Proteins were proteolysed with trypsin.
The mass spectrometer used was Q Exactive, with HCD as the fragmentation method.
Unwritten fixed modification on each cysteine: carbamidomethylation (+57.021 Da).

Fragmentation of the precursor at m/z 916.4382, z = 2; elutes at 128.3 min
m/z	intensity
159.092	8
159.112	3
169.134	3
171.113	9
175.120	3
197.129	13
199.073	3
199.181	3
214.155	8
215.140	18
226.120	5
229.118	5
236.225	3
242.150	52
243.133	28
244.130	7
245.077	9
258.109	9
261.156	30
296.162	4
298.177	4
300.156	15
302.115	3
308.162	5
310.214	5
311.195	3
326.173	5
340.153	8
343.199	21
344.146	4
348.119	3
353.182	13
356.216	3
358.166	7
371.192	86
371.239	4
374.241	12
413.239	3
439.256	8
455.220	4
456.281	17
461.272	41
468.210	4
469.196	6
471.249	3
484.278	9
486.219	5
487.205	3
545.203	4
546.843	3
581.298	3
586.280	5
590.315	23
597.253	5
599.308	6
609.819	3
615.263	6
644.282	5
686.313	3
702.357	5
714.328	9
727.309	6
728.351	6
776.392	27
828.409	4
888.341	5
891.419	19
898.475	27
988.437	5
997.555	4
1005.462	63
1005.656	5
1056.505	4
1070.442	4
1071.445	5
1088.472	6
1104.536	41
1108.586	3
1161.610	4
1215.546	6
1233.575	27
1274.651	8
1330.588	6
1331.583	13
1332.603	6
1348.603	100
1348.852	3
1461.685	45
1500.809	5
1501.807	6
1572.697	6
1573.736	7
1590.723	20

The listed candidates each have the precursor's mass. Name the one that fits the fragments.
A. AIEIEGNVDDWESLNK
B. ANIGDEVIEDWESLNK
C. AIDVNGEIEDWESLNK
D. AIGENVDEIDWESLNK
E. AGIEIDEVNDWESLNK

Best fit: E

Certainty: 99%
Interpreted peaks:
159.09: Imm-W
171.11: GI internal
214.16: a3
215.14: IE-CO internal
229.12: ID internal
242.15: b3
243.13: IE internal
244.13: y2-NH3
245.08: DE internal
261.16: y2
300.16: GIE internal
302.12: DW internal
343.20: a4
344.15: DEV internal
353.18: b4-H2O
356.22: IEI internal
371.19: b4
374.24: y3
413.24: GIEI internal
456.28: a5
461.27: y4
471.25: IEID internal
484.28: b5
487.21: EIDE internal
545.20: NDWE internal
581.30: b6-H2O
590.32: y5
599.31: b6
728.35: b7
776.39: y6
891.42: y7
988.44: y8-NH3
1005.46: y8
1104.54: y9
1233.58: y10
1330.59: y11-H2O
1331.58: y11-NH3
1348.60: y11
1461.69: y12
1590.72: y13